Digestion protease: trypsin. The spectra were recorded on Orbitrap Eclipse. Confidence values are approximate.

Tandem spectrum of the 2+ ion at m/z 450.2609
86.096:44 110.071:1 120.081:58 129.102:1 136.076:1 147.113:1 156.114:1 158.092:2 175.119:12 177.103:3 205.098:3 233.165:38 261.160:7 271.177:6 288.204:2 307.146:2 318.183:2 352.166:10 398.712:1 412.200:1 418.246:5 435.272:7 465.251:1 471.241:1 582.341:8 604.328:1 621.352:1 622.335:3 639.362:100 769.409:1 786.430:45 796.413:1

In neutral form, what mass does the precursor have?
Evaluating 2 × (m/z − 1.00728) gives 898.507 Da.

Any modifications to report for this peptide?
Negative.

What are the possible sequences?
LFGFFLR
How sure: 0.99
Alternatives: none in contention

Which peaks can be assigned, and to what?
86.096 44 immonium L/I
110.071 1 ?
120.081 58 immonium F
129.102 1 ?
136.076 1 ?
147.113 1 ?
156.114 1 ?
158.092 2 y1-NH3
175.119 12 y1
177.103 3 internal-FG-CO
205.098 3 internal-FG
233.165 38 a2
261.160 7 b2
271.177 6 y2-NH3
288.204 2 y2
307.146 2 ?
318.183 2 b3
352.166 10 internal-FGF
398.712 1 ?
412.200 1 ?
418.246 5 y3-NH3
435.272 7 y3
465.251 1 b4
471.241 1 ?
582.341 8 y4
604.328 1 ?
621.352 1 ?
622.335 3 y5-NH3
639.362 100 y5
769.409 1 y6-NH3
786.430 45 y6
796.413 1 ?

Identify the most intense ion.
The identity of the m/z 639.362 peak is y5: the last 5 residues (GFFLR), charge 1+.

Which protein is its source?
Transporter (TGME49_220600, A0A125YKT5), residues 49 to 55.

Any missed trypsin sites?
None.

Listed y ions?
y1, y2, y3, y4, y5 and y6.